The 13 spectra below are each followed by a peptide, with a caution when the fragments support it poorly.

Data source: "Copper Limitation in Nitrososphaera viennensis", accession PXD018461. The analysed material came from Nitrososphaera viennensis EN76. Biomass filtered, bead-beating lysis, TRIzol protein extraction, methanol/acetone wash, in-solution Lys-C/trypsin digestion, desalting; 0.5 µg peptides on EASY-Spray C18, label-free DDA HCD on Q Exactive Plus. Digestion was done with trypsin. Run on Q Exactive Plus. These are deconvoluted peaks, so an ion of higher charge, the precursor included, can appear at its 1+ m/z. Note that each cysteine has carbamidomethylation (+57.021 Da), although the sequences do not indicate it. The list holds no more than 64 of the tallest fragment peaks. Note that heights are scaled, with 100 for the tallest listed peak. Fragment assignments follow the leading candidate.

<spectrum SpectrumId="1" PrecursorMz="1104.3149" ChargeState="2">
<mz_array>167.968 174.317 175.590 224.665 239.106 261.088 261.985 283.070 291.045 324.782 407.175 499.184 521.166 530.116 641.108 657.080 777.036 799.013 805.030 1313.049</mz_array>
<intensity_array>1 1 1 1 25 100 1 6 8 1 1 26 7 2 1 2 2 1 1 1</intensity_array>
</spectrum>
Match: unidentified

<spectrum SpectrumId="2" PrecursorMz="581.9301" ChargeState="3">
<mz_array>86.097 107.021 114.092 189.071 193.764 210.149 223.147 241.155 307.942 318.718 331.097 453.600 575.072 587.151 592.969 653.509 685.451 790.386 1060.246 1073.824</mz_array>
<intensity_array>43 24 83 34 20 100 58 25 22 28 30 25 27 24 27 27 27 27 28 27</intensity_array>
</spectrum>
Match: unknown

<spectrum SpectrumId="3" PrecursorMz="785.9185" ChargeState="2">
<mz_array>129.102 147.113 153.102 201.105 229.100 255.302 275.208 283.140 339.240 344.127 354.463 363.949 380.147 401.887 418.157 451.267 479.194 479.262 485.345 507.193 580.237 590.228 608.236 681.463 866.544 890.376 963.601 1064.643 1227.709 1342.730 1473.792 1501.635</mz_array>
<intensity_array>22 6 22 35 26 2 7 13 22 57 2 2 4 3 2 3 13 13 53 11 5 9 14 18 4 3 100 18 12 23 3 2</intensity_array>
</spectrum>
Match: no peptide assigned

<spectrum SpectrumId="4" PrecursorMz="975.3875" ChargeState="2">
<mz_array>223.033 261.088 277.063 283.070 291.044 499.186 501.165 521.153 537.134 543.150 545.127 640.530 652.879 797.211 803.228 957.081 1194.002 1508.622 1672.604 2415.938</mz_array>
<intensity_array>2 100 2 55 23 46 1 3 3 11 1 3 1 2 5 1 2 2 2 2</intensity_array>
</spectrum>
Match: unassigned

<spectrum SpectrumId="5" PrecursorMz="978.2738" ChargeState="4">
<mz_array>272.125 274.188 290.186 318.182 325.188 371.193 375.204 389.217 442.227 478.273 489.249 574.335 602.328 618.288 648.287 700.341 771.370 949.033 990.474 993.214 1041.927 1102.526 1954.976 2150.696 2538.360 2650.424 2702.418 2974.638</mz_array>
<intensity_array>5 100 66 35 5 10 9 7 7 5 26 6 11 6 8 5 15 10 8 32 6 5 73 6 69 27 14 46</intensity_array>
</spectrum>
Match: unknown

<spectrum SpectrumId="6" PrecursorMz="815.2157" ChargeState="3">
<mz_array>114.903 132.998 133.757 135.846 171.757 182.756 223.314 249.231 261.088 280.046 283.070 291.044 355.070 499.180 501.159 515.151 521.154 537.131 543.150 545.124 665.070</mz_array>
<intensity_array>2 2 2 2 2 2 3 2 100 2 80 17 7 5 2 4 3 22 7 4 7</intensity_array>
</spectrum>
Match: no peptide assigned

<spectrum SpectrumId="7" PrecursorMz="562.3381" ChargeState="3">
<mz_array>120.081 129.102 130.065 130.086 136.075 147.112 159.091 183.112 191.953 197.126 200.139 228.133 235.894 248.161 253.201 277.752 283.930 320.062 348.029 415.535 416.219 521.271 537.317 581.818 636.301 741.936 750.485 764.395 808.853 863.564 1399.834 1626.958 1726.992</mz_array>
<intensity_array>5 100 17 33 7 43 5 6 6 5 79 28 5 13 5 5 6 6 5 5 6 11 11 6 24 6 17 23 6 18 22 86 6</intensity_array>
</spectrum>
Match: no reliable match

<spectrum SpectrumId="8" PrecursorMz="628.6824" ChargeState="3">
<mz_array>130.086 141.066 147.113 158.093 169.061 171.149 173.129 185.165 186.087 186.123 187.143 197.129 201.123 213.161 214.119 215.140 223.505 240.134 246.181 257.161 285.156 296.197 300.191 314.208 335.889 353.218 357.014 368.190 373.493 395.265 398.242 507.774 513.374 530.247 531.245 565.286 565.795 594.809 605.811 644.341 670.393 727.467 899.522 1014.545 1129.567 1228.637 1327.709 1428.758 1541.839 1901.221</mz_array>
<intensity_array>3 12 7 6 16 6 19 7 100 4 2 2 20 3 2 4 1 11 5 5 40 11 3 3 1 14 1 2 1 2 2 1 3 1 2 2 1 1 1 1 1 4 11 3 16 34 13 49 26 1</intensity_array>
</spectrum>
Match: no peptide assigned

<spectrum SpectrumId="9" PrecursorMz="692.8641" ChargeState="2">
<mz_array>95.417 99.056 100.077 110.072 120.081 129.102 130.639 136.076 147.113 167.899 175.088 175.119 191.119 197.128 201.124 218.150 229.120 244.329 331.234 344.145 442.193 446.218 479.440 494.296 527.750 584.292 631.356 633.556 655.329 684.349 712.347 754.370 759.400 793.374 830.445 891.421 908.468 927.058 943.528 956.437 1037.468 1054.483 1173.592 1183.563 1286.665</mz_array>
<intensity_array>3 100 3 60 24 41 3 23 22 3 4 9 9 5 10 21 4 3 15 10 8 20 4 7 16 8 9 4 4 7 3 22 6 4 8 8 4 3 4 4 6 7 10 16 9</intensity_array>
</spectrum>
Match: unknown

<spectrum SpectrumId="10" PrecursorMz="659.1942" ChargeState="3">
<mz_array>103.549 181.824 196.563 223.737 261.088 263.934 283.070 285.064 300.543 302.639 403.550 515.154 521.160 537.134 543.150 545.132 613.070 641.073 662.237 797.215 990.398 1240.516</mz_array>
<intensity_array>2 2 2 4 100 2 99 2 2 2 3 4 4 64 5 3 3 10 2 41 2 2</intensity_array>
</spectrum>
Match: no reliable match

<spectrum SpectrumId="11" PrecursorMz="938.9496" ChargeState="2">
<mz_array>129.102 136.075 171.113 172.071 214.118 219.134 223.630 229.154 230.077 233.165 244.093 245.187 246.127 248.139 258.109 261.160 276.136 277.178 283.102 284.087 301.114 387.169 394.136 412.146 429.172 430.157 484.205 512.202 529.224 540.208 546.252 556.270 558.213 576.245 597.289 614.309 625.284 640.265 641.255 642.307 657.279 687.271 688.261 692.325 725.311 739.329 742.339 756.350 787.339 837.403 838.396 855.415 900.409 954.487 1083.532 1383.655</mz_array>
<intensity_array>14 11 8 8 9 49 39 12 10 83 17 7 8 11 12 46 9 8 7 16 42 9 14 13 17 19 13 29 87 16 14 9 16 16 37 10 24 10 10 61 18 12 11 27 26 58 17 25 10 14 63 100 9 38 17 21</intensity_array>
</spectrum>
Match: none found

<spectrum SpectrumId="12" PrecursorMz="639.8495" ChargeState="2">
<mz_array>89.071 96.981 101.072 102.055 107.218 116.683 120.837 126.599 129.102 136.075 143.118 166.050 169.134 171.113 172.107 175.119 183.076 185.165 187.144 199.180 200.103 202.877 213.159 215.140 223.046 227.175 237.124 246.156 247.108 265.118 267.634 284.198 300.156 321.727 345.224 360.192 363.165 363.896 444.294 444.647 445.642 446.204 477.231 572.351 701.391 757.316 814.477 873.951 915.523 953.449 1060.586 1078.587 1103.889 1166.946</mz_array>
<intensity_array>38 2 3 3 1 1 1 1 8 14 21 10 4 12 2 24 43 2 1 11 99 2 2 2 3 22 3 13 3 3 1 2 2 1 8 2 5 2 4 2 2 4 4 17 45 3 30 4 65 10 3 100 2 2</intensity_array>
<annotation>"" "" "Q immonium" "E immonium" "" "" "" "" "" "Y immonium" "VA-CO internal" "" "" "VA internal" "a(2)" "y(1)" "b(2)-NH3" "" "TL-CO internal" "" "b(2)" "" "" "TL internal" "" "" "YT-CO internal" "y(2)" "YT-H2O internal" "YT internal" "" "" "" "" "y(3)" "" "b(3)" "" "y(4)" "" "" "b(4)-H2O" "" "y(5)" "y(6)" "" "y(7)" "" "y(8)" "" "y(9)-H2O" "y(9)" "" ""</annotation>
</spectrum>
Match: AQYTLEQVVAR isolated at M+1, probability 90%
Intensity explained: 78%
Backbone bonds with an ion: 9 of 10

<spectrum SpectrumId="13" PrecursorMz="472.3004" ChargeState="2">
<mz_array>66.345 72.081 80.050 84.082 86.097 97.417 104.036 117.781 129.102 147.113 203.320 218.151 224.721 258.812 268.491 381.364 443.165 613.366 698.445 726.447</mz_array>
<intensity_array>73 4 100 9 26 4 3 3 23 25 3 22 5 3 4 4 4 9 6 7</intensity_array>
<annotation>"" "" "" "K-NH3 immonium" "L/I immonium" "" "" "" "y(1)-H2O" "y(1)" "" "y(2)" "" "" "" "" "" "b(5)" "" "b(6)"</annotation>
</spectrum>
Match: RLLETLAK, probability 70%